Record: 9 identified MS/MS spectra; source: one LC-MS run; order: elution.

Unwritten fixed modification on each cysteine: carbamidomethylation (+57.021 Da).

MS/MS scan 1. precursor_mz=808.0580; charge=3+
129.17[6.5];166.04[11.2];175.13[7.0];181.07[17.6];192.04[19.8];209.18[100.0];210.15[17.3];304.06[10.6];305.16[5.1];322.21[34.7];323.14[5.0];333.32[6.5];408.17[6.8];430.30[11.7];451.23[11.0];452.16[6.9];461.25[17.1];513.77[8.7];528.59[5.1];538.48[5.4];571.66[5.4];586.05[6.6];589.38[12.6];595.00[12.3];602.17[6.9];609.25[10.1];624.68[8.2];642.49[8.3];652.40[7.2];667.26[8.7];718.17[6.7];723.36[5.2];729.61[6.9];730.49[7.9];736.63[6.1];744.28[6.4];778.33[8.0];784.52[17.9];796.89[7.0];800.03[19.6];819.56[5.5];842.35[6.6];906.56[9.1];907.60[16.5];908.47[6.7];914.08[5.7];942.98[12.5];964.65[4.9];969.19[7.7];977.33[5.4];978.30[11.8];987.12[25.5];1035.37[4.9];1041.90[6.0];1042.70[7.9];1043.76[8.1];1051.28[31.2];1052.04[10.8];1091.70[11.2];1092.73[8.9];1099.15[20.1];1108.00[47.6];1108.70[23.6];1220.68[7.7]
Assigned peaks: 333.32 is y3 | 461.25 is y5 | 589.38 is y6 | 819.56 is y8 | 906.56 is y9 | 1091.70 is y11 | 1220.68 is y12 | 907.60 is y18++ | 942.98 is y19++ | 1051.28 is y21++ | 1108.00 is y22++ | 784.52 is y23+++ | 209.18 is b2 | 322.21 is b3 | 451.23 is b4 | 609.25 is b6 | 723.36 is b8 | 964.65 is b10 | 129.17 is y1-H2O | 181.07 is a2 | 1092.73 is y11 isotope
Rank 1: AHLESAGGQLTHEGQSTEKGAADK
Estimated probability: 0.99
Next best: none
Intensity explained: 49%; Backbone bonds with an ion: 15 of 23; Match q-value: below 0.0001; Taxon: Mycolicibacterium smegmatis; Observed mass: 2421.152 Da

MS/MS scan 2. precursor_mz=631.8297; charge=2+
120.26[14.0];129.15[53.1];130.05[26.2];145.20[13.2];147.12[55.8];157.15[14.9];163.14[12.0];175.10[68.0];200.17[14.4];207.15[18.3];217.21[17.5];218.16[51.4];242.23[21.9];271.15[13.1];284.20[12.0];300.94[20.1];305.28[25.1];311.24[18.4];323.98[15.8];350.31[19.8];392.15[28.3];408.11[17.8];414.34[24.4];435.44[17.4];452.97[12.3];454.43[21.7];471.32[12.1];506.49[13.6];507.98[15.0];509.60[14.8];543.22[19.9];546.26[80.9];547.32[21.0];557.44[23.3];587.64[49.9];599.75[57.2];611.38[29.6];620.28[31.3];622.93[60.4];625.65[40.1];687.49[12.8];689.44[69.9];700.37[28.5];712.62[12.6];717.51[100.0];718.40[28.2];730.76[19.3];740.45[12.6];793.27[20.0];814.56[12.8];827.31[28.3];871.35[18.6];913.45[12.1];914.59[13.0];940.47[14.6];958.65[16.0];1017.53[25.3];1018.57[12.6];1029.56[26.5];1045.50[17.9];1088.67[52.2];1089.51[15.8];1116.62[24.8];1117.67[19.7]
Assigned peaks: 147.12 is y1 | 218.16 is y2 | 305.28 is y3 | 392.15 is y4 | 546.26 is y6 | 717.51 is b6 | 814.56 is b7 | 871.35 is b8 | 958.65 is b9 | 1045.50 is b10 | 1116.62 is b11 | 200.17 is y2-H2O | 700.37 is b6-NH3 | 940.47 is b9-H2O | 129.15 is a1 | 622.93 is parent-H2O++ | 547.32 is y6 isotope | 718.40 is b6 isotope | 1117.67 is b11 isotope
Rank 1: RTCLSVPGSSAK
Estimated probability: 0.98
Next best: none
Intensity explained: 39%; Backbone bonds with an ion: 6 of 11; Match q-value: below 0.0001; Observed mass: 1261.645 Da

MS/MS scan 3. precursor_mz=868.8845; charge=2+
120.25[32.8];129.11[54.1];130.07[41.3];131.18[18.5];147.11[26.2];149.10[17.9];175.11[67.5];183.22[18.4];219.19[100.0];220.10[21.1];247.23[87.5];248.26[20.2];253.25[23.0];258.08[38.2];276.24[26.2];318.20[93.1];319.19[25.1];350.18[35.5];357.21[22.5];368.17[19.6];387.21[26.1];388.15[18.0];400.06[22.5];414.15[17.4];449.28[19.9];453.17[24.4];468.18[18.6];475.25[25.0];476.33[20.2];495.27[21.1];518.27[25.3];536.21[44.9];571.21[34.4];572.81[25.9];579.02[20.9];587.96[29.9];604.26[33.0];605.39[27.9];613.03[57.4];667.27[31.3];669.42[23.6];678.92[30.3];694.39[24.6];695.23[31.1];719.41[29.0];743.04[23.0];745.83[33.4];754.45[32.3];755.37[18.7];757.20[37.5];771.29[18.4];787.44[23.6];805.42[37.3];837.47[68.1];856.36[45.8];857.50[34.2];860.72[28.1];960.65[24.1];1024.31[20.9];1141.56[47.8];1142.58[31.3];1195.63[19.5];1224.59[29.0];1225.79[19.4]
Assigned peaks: 147.11 is y1 | 276.24 is y2 | 475.25 is y4 | 604.26 is y5 | 719.41 is y6 | 856.36 is y7 | 1141.56 is y10 | 571.21 is y10++ | 745.83 is y13++ | 247.23 is b2 | 318.20 is b3 | 449.28 is b4 | 667.27 is b12++ | 129.11 is y1-H2O | 387.21 is y3-NH3 | 219.19 is a2 | 120.25 is imm(F) | 1142.58 is y10 isotope
Rank 1: VFAMM[Oxidation]GIDHDEAQEK
Estimated probability: 0.85
Next best: VFAM[Oxidation]MGIDHDEAQEK (prob. 0.15)
Intensity explained: 38%; Backbone bonds with an ion: 11 of 14; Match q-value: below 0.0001; Taxon: Mycolicibacterium smegmatis; Observed mass: 1735.754 Da

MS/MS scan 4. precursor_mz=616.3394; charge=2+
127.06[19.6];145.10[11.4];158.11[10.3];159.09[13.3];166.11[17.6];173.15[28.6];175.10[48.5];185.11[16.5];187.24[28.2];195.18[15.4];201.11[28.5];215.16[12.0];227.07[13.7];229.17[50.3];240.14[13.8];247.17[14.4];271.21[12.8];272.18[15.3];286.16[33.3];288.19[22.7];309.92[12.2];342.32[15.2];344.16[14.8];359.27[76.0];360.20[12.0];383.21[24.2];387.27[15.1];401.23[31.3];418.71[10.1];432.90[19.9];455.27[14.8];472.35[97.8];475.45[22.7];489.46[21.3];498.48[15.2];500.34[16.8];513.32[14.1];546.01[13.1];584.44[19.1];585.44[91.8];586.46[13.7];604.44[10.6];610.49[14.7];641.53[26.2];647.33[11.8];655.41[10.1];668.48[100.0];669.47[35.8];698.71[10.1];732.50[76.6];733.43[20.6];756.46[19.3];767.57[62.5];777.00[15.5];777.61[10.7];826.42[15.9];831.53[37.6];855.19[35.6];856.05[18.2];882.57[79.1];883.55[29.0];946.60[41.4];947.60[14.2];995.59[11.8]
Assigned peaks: 175.10 is y1 | 288.19 is y2 | 359.27 is y3 | 472.35 is y4 | 585.44 is y5 | 732.50 is y6 | 831.53 is y7 | 946.60 is y8 | 173.15 is b2 | 286.16 is b3 | 401.23 is b4 | 500.34 is b5 | 647.33 is b6 | 158.11 is y1-NH3 | 271.21 is y2-NH3 | 383.21 is b4-H2O | 145.10 is a2 | 360.20 is y3 isotope | 586.46 is y5 isotope | 733.43 is y6 isotope | 947.60 is y8 isotope
Rank 1: GDLDVM[Oxidation]IIALR
Estimated probability: 0.99
Next best: none
Intensity explained: 43%; Backbone bonds with an ion: 9 of 10; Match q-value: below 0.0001; Taxon: Mycolicibacterium smegmatis; Observed mass: 1230.664 Da

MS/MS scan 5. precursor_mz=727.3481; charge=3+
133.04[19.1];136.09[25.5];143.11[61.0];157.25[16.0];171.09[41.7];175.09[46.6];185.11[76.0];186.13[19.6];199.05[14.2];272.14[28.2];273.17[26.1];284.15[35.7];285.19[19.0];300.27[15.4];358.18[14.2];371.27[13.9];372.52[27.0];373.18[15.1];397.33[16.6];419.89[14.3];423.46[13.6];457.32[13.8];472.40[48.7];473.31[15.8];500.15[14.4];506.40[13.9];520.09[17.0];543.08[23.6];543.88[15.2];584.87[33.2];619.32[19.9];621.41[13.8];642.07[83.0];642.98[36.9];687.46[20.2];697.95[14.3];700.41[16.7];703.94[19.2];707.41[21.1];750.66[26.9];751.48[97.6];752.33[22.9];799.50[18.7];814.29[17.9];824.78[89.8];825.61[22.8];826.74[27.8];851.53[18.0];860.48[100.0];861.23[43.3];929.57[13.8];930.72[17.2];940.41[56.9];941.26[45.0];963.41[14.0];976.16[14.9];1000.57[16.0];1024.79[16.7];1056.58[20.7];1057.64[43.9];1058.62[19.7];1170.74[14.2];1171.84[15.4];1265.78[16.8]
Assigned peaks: 175.09 is y1 | 472.40 is y4 | 543.08 is y9++ | 642.07 is y11++ | 707.41 is y12++ | 824.78 is y14++ | 940.41 is y16++ | 171.09 is b2 | 284.15 is b3-H2O | 143.11 is a2 | 473.31 is y4 isotope
Rank 1: GLMCAFSMPTPEDRDALIR
Estimated probability: 0.99
Next best: none
Intensity explained: 29%; Backbone bonds with an ion: 8 of 18; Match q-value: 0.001; Taxon: Mycolicibacterium smegmatis; Observed mass: 2179.022 Da

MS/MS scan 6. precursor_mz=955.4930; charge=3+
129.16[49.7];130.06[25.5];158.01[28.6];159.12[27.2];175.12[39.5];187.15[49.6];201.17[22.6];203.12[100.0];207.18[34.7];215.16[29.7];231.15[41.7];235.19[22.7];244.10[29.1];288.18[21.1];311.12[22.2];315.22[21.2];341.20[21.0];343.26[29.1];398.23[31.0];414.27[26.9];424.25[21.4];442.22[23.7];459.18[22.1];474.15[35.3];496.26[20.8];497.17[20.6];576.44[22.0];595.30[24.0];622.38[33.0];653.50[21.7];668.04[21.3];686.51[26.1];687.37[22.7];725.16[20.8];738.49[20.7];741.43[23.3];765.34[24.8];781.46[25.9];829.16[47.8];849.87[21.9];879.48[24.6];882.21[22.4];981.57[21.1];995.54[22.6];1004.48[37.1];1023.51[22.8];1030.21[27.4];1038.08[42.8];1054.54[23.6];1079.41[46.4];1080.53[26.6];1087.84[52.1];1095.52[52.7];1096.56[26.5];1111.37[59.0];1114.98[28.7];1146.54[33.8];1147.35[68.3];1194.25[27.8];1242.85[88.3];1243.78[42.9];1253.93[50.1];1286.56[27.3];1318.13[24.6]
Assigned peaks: 175.12 is y1 | 288.18 is y2 | 442.22 is y4 | 686.51 is y6 | 1023.51 is y9 | 576.44 is y11++ | 882.21 is y17++ | 1004.48 is y19++ | 1111.37 is y21++ | 741.43 is y21+++ | 1146.54 is y22++ | 1318.13 is y26++ | 231.15 is b2 | 474.15 is b5 | 158.01 is y1-NH3 | 424.25 is y4-H2O | 203.12 is a2
Rank 1: MVEGGVATIEDVDKAVVAGLSHPM[Oxidation]GPLR
Estimated probability: 0.90
Next best: none
Intensity explained: 28%; Backbone bonds with an ion: 12 of 27; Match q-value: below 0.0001; Taxon: Mycolicibacterium smegmatis; Observed mass: 2863.457 Da

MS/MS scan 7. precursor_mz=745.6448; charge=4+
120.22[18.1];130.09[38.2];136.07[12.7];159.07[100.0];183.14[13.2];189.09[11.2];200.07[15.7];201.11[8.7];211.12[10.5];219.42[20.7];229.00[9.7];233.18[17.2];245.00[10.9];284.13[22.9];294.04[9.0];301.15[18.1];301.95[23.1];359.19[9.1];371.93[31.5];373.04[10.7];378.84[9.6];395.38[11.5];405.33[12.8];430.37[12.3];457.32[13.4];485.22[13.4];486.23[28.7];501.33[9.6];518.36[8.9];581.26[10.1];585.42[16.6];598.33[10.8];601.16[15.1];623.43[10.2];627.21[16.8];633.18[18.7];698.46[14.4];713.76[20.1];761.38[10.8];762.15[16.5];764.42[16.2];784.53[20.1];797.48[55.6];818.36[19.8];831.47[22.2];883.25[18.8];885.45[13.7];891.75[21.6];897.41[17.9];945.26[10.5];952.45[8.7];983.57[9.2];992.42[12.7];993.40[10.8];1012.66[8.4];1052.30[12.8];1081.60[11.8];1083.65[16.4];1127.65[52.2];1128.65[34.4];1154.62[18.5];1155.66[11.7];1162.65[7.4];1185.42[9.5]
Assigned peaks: 359.19 is y3 | 1127.65 is y10 | 761.38 is y14++ | 818.36 is y15++ | 891.75 is y16++ | 301.15 is b2 | 371.93 is b3 | 485.22 is b4 | 598.33 is b5 | 784.53 is b7 | 1012.66 is y9-H2O | 952.45 is b9-H2O | 1081.60 is b10-H2O | 457.32 is a4 | 120.22 is imm(F) | 136.07 is imm(Y) | 373.04 is b3 isotope | 1128.65 is y10 isotope
Rank 1: YHALIEGVSEVFITGVHPIEDQSVALR
Estimated probability: 0.99
Next best: none
Intensity explained: 29%; Backbone bonds with an ion: 10 of 26; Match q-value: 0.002; Taxon: Mycolicibacterium smegmatis; Observed mass: 2978.550 Da

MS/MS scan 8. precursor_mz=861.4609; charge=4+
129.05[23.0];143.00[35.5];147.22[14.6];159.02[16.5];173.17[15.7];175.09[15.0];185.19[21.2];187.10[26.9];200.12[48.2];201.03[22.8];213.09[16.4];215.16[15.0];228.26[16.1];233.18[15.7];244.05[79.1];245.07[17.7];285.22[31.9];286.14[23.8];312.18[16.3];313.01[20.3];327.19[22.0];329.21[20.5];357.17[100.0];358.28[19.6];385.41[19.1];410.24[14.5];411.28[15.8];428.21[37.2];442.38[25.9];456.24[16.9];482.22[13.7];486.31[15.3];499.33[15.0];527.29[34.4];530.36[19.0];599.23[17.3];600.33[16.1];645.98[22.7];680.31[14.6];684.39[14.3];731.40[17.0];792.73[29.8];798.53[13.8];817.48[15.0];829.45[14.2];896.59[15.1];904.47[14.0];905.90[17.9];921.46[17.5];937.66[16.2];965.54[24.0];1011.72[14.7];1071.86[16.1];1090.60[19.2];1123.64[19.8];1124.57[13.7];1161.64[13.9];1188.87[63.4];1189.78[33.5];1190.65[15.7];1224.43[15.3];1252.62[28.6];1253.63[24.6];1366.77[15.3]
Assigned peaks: 147.22 is y1 | 530.36 is y5 | 1090.60 is y10 | 1161.64 is y11 | 645.98 is y12++ | 1188.87 is y22++ | 1224.43 is y23++ | 143.00 is b2 | 200.12 is b3 | 428.21 is b5 | 527.29 is b6 | 129.05 is y1-H2O | 410.24 is b5-H2O | 285.22 is a4
Rank 1: AAGLDVIGADIAPYQDKVANVAEAGIFDKAALQK
Estimated probability: 0.90
Next best: none
Intensity explained: 27%; Backbone bonds with an ion: 11 of 33; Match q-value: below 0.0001; Taxon: Mycolicibacterium smegmatis; Observed mass: 3441.814 Da

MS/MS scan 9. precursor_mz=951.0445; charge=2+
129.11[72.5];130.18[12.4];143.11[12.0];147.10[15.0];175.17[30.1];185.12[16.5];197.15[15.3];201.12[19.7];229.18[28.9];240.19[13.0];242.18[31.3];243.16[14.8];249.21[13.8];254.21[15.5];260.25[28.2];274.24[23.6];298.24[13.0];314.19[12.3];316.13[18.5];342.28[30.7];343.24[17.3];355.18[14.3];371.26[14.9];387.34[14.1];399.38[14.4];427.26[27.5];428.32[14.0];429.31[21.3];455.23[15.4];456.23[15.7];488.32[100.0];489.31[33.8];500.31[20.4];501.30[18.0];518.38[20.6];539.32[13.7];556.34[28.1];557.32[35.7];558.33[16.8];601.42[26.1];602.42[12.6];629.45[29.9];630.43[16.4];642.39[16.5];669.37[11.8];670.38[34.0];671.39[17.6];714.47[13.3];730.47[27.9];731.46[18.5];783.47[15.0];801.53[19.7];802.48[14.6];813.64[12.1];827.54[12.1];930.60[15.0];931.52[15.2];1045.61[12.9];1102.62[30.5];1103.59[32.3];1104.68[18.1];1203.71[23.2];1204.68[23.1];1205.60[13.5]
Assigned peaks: 147.10 is y1 | 260.25 is y2 | 488.32 is y4 | 601.42 is y5 | 714.47 is y6 | 827.54 is y7 | 518.38 is b4 | 129.11 is y1-H2O | 242.18 is y2-H2O | 387.34 is b3-H2O | 500.31 is b4-H2O | 249.21 is a2 | 489.31 is y4 isotope | 602.42 is y5 isotope
Rank 1: FEKLDEALQIILPMLK
Estimated probability: 0.90
Next best: none
Intensity explained: 30%; Backbone bonds with an ion: 7 of 15; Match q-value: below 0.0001; Taxon: Mycolicibacterium smegmatis; Observed mass: 1900.074 Da

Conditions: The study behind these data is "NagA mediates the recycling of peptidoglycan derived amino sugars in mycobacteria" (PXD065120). organism=Mycolicibacterium smegmatis. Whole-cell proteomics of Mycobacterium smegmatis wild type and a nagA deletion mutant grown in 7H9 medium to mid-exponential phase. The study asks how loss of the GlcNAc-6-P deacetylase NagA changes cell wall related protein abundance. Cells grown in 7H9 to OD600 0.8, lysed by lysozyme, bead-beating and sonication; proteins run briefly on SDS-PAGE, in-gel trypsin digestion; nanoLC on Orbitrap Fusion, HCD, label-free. Sample details: material: whole cells; medium: Middlebrook 7H9; time: mid-exponential phase (OD600 0.8); genotype: wild type. The protein sample was treated with trypsin for digestion. MS used: Orbitrap Fusion. Expect fragment mass errors of up to 0.5 m/z.